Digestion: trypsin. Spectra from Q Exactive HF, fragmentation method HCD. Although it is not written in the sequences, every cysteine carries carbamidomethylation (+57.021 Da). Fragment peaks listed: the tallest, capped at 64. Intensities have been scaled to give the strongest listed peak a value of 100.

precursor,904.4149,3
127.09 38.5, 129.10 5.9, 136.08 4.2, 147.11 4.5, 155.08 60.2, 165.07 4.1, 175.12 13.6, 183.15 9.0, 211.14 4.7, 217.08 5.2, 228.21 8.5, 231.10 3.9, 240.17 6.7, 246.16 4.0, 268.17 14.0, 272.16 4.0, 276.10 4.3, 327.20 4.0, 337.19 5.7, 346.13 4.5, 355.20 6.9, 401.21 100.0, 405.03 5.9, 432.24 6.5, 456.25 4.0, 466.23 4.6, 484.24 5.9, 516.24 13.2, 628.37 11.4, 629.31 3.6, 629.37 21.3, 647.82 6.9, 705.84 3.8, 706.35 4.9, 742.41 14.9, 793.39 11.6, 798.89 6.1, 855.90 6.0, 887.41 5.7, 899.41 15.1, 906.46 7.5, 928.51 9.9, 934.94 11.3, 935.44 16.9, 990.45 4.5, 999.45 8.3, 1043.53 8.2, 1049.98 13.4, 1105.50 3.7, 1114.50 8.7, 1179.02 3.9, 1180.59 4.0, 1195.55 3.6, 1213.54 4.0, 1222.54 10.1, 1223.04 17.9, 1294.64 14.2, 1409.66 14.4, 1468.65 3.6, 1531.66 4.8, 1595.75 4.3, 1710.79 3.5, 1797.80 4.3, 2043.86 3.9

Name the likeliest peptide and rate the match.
{"GPLSEETEASDSVDGGHDSVILDPER": 0.99}

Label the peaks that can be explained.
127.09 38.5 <a2>, 129.10 5.9 <unassigned>, 136.08 4.2 <unassigned>, 147.11 4.5 <unassigned>, 155.08 60.2 <b2>, 165.07 4.1 <unassigned>, 175.12 13.6 <y1>, 183.15 9.0 <internal-PL-28>, 211.14 4.7 <internal-PL>, 217.08 5.2 <internal-SE>, 228.21 8.5 <unassigned>, 231.10 3.9 <internal-ET>, 240.17 6.7 <a3>, 246.16 4.0 <unassigned>, 268.17 14.0 <b3>, 272.16 4.0 <unassigned>, 276.10 4.3 <unassigned>, 327.20 4.0 <a4>, 337.19 5.7 <b4-18>, 346.13 4.5 <internal-SEE>, 355.20 6.9 <b4>, 401.21 100.0 <y3>, 405.03 5.9 <unassigned>, 432.24 6.5 <unassigned>, 456.25 4.0 <y8-17^2>, 466.23 4.6 <b5-18>, 484.24 5.9 <b5>, 516.24 13.2 <y4>, 628.37 11.4 <unassigned>, 629.31 3.6 <unassigned>, 629.37 21.3 <unassigned>, 647.82 6.9 <y12^2>, 705.84 3.8 <unassigned>, 706.35 4.9 <unassigned>, 742.41 14.9 <y6>, 793.39 11.6 <unassigned>, 798.89 6.1 <unassigned>, 855.90 6.0 <y16^2>, 887.41 5.7 <unassigned>, 899.41 15.1 <y17^2>, 906.46 7.5 <unassigned>, 928.51 9.9 <y8>, 934.94 11.3 <y18^2>, 935.44 16.9 <y18^2 iso1>, 990.45 4.5 <y19-18^2>, 999.45 8.3 <y19^2>, 1043.53 8.2 <y9>, 1049.98 13.4 <y20^2>, 1105.50 3.7 <y21-18^2>, 1114.50 8.7 <y21^2>, 1179.02 3.9 <y22^2>, 1180.59 4.0 <y10>, 1195.55 3.6 <b24-18^2>, 1213.54 4.0 <y23-18^2>, 1222.54 10.1 <y23^2>, 1223.04 17.9 <y23^2 iso1>, 1294.64 14.2 <y12>, 1409.66 14.4 <y13>, 1468.65 3.6 <unassigned>, 1531.66 4.8 <b16>, 1595.75 4.3 <y15>, 1710.79 3.5 <y16>, 1797.80 4.3 <y17>, 2043.86 3.9 <unassigned>

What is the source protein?
Serine/threonine-protein kinase Nek3 (NEK3, P51956), residues 444 to 469.

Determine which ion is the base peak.
mz=401.21; ion=y3; description=the last 3 residues (PER), charge 1+

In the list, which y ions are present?
y1, y3, y4, y6, y8, y9, y10, y12, y13, y15, y16, y17, y18, y19, y20, y21, y22 and y23.

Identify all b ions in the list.
b2, b3, b4, b5 and b16.